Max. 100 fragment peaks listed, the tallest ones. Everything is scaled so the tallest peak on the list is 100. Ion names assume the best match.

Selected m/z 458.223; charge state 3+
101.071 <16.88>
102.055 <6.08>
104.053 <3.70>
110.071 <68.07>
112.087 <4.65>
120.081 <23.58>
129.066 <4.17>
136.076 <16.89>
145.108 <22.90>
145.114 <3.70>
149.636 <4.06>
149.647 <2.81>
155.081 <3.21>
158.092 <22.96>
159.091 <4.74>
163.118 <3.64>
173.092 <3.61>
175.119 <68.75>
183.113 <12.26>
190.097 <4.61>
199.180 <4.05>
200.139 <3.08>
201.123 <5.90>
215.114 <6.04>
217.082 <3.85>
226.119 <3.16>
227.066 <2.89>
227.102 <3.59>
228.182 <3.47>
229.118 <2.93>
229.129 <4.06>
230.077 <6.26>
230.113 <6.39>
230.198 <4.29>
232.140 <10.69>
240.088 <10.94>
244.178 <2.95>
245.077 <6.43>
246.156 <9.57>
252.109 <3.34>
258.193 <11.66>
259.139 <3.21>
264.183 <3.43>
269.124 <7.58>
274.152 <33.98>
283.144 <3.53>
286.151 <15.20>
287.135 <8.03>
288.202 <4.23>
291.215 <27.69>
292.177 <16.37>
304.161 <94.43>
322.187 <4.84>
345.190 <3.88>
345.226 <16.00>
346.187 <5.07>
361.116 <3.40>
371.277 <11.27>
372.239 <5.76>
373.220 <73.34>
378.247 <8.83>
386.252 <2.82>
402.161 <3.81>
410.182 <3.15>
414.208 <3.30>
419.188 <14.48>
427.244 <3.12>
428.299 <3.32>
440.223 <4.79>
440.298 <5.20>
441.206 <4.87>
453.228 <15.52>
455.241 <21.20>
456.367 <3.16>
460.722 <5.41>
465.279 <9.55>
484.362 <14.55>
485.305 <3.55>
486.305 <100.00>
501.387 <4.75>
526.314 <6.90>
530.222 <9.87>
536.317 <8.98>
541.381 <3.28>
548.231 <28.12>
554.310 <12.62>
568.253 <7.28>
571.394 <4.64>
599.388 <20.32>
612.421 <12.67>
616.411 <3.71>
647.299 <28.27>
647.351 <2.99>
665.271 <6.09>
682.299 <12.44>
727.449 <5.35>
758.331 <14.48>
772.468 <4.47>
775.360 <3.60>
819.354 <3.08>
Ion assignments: [(175.119, "y1 +R"), (322.187, "y2 +F"), (453.228, "y3 +M"), (568.253, "y4 +D"), (682.299, "y5 +N"), (819.354, "y6 +H"), (410.182, "y6++"), (292.177, "b1 +[iTRAQ4plex]-F"), (455.241, "b2 +Y"), (554.310, "b3 +V"), (346.187, "b4++ +H"), (460.722, "b6++ +ND"), (158.092, "y1-NH3"), (665.271, "y5-NH3"), (264.183, "a1"), (427.244, "a2"), (526.314, "a3"), (361.116, "internal NDM"), (104.053, "immonium M"), (110.071, "immonium H"), (112.087, "immonium R-NH3"), (120.081, "immonium F"), (136.076, "immonium Y"), (145.108, "tag ion")]
Hits: {"[iTRAQ4plex]-FYVHNDMFR": "firm, 99%"}
PTMs: an iTRAQ 4-plex tag on the N-terminus
Elemental formula: C61[13C]3H89N16[15N]O15S
Cleavages seen: 8 of 8
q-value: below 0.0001
Protein: Ras GTPase-activating protein-binding protein 2 (G3bp2, P97379)
Organism: Mus musculus
Residues whose order the peaks leave open: none

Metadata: organism=Mus musculus. Recorded for this sample: material: sperm; itraq mix: Cmtm4 knockout and wild type. Digestion was done with trypsin. Measurements were performed with Q Exactive as the instrument.